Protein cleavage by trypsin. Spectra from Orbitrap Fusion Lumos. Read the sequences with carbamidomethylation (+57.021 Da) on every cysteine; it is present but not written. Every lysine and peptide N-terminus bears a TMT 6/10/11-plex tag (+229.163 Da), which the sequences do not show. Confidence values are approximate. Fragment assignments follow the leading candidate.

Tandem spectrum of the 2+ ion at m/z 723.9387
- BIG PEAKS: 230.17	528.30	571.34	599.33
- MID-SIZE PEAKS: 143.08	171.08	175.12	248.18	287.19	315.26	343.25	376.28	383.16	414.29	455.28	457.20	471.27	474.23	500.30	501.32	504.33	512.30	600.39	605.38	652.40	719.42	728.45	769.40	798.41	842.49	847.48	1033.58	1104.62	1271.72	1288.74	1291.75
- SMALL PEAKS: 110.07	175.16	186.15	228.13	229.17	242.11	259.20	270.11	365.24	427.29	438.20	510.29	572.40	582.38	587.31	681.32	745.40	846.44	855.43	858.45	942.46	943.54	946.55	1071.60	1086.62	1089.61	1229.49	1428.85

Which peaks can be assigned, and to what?
y1	376.28
y2	504.33
y3	605.38
y4	719.42
y5	847.48
y6	946.55
y7	1033.58
y8	1104.62
b1	343.25
b2	414.29
b3	501.32
b4	600.39
b5	728.45
b6	842.49
b7	943.54
b8	1071.60
y8-H2O	1086.62
b4-H2O	582.38
a1	315.26
a4	572.40
cleaved tag	230.17

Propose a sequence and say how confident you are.
IASVQNTQK
How sure: very strong, 99%

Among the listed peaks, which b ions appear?
b1, b2, b3, b4, b5, b6, b7 and b8.

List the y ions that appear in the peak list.
y1, y2, y3, y4, y5, y6, y7 and y8.